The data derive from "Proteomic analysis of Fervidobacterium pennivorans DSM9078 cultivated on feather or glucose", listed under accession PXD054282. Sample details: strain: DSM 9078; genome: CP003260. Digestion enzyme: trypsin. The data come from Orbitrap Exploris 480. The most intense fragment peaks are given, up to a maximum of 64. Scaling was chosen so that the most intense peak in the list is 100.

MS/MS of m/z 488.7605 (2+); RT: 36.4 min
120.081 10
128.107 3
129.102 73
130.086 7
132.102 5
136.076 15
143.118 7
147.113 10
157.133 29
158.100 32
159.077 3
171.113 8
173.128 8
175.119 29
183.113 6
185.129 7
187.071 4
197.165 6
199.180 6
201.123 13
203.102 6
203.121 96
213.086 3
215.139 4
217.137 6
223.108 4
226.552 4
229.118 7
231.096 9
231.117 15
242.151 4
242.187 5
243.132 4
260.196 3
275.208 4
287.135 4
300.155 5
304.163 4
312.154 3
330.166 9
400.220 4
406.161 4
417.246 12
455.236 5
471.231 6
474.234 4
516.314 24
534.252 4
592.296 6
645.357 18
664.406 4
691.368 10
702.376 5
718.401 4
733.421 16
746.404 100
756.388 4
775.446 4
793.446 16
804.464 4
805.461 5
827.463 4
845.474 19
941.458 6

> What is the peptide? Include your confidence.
{"MVTEVIER": "confident, 99%"}

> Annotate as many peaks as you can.
internal VT-CO 173.13, y1 175.12, internal VT-H2O 183.11, internal VT 201.12, internal TE-CO 203.10, a2 203.12, internal TE-H2O 213.09, internal IE-CO 215.14, internal EV 229.12, internal TE 231.10, b2 231.12, internal IE 243.13, y2-NH3 287.14, y2 304.16, internal VTE-H2O 312.15, internal VTE 330.17, y3-NH3 400.22, y3 417.25, y4 516.31, y5 645.36, y6 746.40, y7-H2O 827.46, y7 845.47
Probably mixed in: EGLIISYVHHNGK/3 at m/z 489.60, with y1 147.11, b2 187.07, b3 300.16, y4 455.24, y5 592.30, y6 691.37, y8 941.46